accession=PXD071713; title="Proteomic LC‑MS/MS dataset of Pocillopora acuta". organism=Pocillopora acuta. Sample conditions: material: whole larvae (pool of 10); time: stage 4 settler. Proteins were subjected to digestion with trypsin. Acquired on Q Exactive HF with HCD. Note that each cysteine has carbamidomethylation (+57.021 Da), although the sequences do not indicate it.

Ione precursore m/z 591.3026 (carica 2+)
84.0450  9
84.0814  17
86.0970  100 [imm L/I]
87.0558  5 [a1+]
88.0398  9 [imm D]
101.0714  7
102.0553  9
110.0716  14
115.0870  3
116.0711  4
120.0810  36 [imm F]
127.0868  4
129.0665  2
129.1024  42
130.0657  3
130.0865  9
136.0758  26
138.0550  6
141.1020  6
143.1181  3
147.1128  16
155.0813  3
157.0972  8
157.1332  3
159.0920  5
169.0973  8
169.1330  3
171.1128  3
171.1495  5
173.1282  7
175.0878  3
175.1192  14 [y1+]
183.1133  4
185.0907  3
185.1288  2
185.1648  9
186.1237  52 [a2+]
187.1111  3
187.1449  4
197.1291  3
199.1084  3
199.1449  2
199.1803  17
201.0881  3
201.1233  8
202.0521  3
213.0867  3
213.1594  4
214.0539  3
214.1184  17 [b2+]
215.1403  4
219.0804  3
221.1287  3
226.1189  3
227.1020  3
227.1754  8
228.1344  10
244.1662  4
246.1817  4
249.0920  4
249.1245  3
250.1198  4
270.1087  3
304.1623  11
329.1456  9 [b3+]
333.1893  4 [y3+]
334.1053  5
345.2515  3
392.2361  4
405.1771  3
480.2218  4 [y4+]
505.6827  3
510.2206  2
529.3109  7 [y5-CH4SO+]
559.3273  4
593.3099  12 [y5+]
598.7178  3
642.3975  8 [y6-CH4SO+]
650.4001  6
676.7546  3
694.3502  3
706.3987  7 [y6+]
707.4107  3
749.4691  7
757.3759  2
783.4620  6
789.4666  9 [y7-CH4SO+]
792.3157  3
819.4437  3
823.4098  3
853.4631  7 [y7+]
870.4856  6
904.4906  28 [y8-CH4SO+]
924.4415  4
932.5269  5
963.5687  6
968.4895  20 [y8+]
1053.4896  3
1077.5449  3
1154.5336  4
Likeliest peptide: NVDFIIM[+15.9949]GTR - high
Modified residues: oxidation on M7
Calculated monoisotopic mass: 1180.5910 Da
Share of listed intensity explained: 43%
Backbone bonds with an ion: 7 of 9